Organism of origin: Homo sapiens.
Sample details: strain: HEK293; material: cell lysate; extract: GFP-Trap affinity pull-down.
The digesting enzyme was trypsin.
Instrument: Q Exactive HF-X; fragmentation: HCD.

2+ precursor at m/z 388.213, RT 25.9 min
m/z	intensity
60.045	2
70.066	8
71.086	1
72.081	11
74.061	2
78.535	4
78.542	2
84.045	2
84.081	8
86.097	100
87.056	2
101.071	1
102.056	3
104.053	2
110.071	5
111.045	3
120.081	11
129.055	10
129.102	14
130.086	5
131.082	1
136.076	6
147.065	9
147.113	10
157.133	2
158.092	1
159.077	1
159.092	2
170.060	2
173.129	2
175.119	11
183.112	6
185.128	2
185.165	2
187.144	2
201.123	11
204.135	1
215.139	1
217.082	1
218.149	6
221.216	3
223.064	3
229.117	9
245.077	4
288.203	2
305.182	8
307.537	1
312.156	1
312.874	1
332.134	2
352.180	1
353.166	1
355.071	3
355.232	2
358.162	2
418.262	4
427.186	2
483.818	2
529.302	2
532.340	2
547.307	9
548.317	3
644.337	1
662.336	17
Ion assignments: 147.11 y1 +K, 218.15 y2 +A, 305.18 y3 +S, 418.26 y4 +L, 547.31 y5 +E, 662.34 y6 +D, 229.12 b2 +LD, 358.16 b3 +E, 129.10 y1-H2O, 130.09 y1-NH3, 529.30 y5-H2O, 201.12 a2, 131.08 int. SA-CO, 159.08 int. SA, 217.08 int. DE-CO, 245.08 int. DE, 60.05 Imm-S, 84.05 Imm-E-H2O, 84.08 Imm-K-NH3, 86.10 Imm-L/I, 102.06 Imm-E
Hits:
#1 LDELSAK | very strong, 99%
Modified residues: none; Share of listed intensity explained: 61%; Cleavages seen: 6 of 6; Source protein: Structural maintenance of chromosomes protein 3 (SMC3, Q9UQE7); Taxon: Homo sapiens